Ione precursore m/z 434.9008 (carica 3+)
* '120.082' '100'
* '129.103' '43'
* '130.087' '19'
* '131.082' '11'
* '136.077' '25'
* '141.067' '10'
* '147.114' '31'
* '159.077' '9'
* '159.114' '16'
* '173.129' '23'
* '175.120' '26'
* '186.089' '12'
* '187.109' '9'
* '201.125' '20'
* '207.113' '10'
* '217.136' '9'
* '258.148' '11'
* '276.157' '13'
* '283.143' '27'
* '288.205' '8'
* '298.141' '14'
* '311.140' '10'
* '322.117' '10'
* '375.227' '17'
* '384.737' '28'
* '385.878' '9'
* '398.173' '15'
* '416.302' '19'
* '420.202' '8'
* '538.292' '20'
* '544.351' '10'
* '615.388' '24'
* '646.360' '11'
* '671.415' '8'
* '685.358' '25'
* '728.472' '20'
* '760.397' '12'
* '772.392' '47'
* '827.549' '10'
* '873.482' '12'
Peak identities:
147.114: y1
416.302: y3
646.360: y5
760.397: y6
873.482: y7
385.878: y10+++
129.103: y1-H2O
130.087: y1-NH3
217.136: a2
283.143: int(PGQ)
120.082: imm(F)
Top hit: FPGQLNS(+27.99)DLRK, 0.85; anything else, 0.15
Calculated monoisotopic mass: 1301.6728 Da | Bond coverage: 6 of 10 | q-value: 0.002 | Residues the ladder does not order: P2-Q4, S7-D8, L9-R10

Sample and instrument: Sample organism: Arabidopsis thaliana. For digestion, trypsin was used. Mass spectrometer: Q Exactive.